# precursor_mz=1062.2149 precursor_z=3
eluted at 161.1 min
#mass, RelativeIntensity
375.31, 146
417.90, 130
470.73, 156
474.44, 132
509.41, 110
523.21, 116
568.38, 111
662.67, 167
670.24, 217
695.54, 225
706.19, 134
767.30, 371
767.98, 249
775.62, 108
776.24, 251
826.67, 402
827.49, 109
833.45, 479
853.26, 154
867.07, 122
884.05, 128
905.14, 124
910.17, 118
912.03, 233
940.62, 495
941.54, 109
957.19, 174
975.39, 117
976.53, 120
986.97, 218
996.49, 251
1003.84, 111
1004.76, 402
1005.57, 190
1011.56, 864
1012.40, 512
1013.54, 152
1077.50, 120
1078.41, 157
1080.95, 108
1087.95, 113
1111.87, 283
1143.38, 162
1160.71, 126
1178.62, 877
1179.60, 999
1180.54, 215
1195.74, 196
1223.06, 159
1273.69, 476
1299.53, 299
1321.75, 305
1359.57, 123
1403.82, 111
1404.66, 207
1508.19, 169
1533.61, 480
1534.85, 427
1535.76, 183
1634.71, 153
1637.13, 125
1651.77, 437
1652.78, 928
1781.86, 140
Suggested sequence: [TMTpro]-IDQGDLMTPQFTPYYVAPQVLEAQR
ID confidence: fairly high
Chemical formula: C138[13C]7H223N33[15N]2O43S; Theoretical neutral mass: 3183.6235 Da; Share of listed intensity explained: 36%; Bond coverage: 8 of 24; Source protein: MAP kinase-activated protein kinase 5 (MAPKAPK5, Q8IW41); Position in protein: 175-199; Order not shown by the fragments: I1-D5, L6-M7, P9-Q10, F11-T12, P13-Y14, Y15-V16, P18-R25
Ion assignments:
m/z 470.73: y8++
m/z 767.30: y13++
m/z 826.67: b12++
m/z 833.45: b5
m/z 940.62: y8
m/z 941.54: y8 isotope
m/z 1011.56: y9
m/z 1012.40: y9 isotope
m/z 1077.50: b7
m/z 1087.95: b16++
m/z 1178.62: b8
m/z 1273.69: y11
m/z 1403.82: b10
m/z 1634.71: y14 or b12-NH3
m/z 1651.77: b12
m/z 1781.86: y15

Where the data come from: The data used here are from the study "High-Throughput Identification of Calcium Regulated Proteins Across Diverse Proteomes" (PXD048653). The sample originates from Homo sapiens. HEK293T lysate mixed with EGTA, CaCl2, MgCl2 or both, heated 42-62 °C, soluble fraction collected; reduced, alkylated, SP3 cleanup, LysC/trypsin digestion, TMTpro labelling, fractionation; Orbitrap Eclipse LC-MS/MS. Experimental condition: strain: HEK293T; material: cell lysate, soluble fraction after heating; treatment: thermal gradient 42-62 °C (PISA); fraction: 3. Digestion: trypsin. Setup: Orbitrap Eclipse, CID. Expect fragment mass errors of up to 0.5 m/z.